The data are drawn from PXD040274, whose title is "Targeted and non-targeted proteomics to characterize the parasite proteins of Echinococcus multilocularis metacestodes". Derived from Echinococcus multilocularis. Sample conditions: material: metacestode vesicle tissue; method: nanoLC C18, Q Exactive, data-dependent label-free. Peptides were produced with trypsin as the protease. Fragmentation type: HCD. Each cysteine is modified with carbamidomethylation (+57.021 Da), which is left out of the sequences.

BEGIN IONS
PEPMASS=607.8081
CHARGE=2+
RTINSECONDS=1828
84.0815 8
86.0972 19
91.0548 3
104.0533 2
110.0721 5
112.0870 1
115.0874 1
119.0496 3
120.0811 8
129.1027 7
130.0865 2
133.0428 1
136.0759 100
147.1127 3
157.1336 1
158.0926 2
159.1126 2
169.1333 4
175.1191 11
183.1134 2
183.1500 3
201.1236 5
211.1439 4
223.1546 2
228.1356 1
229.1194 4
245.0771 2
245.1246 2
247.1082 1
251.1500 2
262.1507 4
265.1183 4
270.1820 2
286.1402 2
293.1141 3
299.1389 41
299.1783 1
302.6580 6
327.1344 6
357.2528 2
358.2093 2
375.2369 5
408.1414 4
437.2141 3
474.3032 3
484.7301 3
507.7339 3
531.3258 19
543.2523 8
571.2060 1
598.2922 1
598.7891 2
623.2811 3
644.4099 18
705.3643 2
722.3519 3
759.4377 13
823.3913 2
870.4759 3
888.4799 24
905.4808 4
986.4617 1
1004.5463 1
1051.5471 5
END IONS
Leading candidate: YYEDLGVLSR
Match confidence: 99%
Next best: nothing close
Formula: C55H83N13O18
Calculated monoisotopic mass: 1213.5979 Da
Error: +3.1 ppm
Intensity explained: 74%
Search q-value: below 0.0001
Protein match: Oxalate:formate antiporter (A0A068YAB0)
Residues: 179-188
Observed mass: 1213.602 Da
Ions assigned: 136.0759 Y immonium; 299.1389 a2; 888.4799 y8; 531.3258 y5; 86.0972 L/I immonium; 644.4099 y6; 759.4377 y7; 175.1191 y1; 327.1344 b2; 1051.5471 y9; 201.1236 int. LS; 375.2369 y3; 262.1507 y2; 229.1194 int. DL; 265.1183 int. YE-CO; 408.1414 int. YED; 870.4759 y8-H2O; 293.1141 int. YE; 474.3032 y4; 158.0926 y1-NH3; 270.1820 int. LGV; 245.1246 y2-NH3; 358.2093 y3-NH3; 286.1402 int. DLG; 245.0771 int. ED; 183.1134 int. LS-H2O; 112.0870 R-NH3 immonium; 571.2060 b4